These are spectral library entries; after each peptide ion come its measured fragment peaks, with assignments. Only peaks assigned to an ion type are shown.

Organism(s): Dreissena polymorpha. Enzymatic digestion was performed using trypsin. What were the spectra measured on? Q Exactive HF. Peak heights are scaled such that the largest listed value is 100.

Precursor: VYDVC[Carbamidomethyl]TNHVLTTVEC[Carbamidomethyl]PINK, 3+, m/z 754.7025
173.129: 19.6% int(TV-28)
183.149: 19.1% int(PI-28)
201.124: 19.8% int(TV)
211.143: 9.6% int(PI)
235.144: 100.0% a2
244.129: 9.9% y2-17
261.156: 42.1% y2
263.138: 31.8% b2
279.097: 12.8% int(YD)
325.185: 11.0% int(PIN)
371.174: 14.0% int(C[Carbamidomethyl]PI)
378.167: 43.6% b3
471.293: 55.2% y4
631.324: 25.8% y5
760.367: 23.6% y6
859.432: 16.9% y7
893.428: 10.6% y15(2+)
960.485: 21.8% y8
989.417: 16.1% b8
991.494: 10.3% y17-18(2+)
1000.479: 10.3% y17(2+)
1061.535: 24.5% y9
1174.611: 27.3% y10
1273.675: 12.0% y11
Confidence: 0.99

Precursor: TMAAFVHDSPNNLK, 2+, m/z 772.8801
110.071: 38.1% immonium H
120.081: 27.4% immonium F
129.102: 54.1% y1-18
130.086: 29.2% y1-17
147.113: 39.4% y1
205.100: 93.3% a2
233.095: 100.0% b2
253.093: 14.4% int(HD)
260.196: 19.9% y2
274.121: 13.0% int(MAA)
290.149: 19.3% int(AAF)
304.132: 99.1% b3
357.159: 13.9% b4-18
375.169: 46.9% b4
462.731: 33.0% y8(2+)
504.225: 19.7% b5-18
522.237: 18.1% b5
568.306: 15.2% y5-17
585.336: 46.3% y5
621.311: 16.7% b6
656.836: 14.4% y12(2+)
672.368: 59.0% y6
787.391: 62.2% y7
873.388: 17.7% b8
907.431: 14.0% y8-17
924.453: 99.2% y8
960.426: 17.4% b9
1023.523: 45.8% y9
1170.589: 31.0% y10
1241.613: 16.7% y11
1285.559: 16.8% b12
1312.667: 24.0% y12
Confidence: 0.99

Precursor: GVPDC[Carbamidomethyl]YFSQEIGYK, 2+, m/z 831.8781
120.081: 26.2% immonium F
129.102: 100.0% a2
130.087: 13.1% y1-17
133.043: 12.1% immonium C(cam)
136.076: 26.0% immonium Y
147.113: 31.7% y1
185.092: 23.9% int(PD-28)
213.087: 54.5% int(PD)
276.064: 11.9% int(DC[Carbamidomethyl])
310.176: 13.3% y2
367.198: 53.1% y3
373.118: 61.1% int(PDC[Carbamidomethyl])
480.282: 26.8% y4
536.182: 19.3% int(PDC[Carbamidomethyl]Y)
609.323: 18.4% y5
737.386: 12.4% y6
753.834: 18.3% y12(2+)
824.417: 62.5% y7
971.487: 69.3% y8
1134.550: 35.3% y9
1294.581: 28.9% y10
1409.603: 40.8% y11
Confidence: 0.99

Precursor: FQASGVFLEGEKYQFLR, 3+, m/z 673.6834
175.119: 30.0% y1
198.087: 23.7% int(ASG-18)
216.098: 12.7% int(ASG)
233.165: 18.9% int(FL-28)
244.129: 20.9% int(SGV)
259.108: 37.0% b2-17
261.161: 17.0% int(FL)
276.134: 80.0% b2
315.166: 14.4% int(GEK)
347.171: 9.5% b3
391.197: 9.4% int(SGVF)
435.272: 13.5% y3
520.780: 9.6% y8(2+)
563.332: 12.8% y4
585.300: 14.1% y9(2+)
641.838: 13.9% y10(2+)
715.377: 41.5% y11(2+)
726.394: 48.1% y5
793.424: 9.9% y13(2+)
836.942: 11.6% y14(2+)
837.444: 13.5% y14(2+)+i
854.495: 31.7% y6
872.454: 18.3% y15(2+)
872.960: 27.0% y15(2+)+i
1040.552: 100.0% y8
1151.583: 10.8% y9-18
1169.594: 95.6% y9
1282.677: 59.8% y10
1429.746: 55.0% y11
Confidence: 0.99

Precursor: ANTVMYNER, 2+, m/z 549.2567
84.046: 7.6% immonium E-18
136.076: 25.4% immonium Y
158.093: 5.0% a2
169.062: 18.8% b2-17
175.119: 25.1% y1
186.088: 39.9% b2
269.126: 31.4% b3-18
287.134: 24.3% b3
418.207: 4.8% y3
581.270: 46.0% y4
712.311: 100.0% y5
811.379: 37.6% y6
912.419: 29.1% y7
Confidence: 0.99

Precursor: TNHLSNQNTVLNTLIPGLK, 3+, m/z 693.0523
147.112: 3.9% y1
155.082: 7.9% int(PG)
198.088: 5.9% b2-18
216.098: 10.6% b2
260.197: 3.7% y2
268.165: 10.0% int(IPG)
311.171: 7.1% int(LNT-18)
317.218: 4.4% y3
329.181: 9.9% int(LNT)
353.157: 13.3% b3
396.259: 4.0% y4-18
414.271: 100.0% y4
442.265: 5.3% int(LNTL)
466.244: 8.6% b4
496.730: 10.0% b9-18(2+)
505.736: 7.1% b9(2+)
527.355: 11.9% y5
553.271: 5.0% b5
640.438: 6.9% y6
667.313: 5.2% b6
741.487: 8.0% y7
778.355: 4.3% b7-17
795.374: 10.4% b7
855.530: 13.6% y8
951.592: 5.1% y9-17
968.616: 13.7% y9
992.455: 9.6% b9-18
1010.469: 7.0% b9
1109.526: 4.5% b10
Confidence: 0.99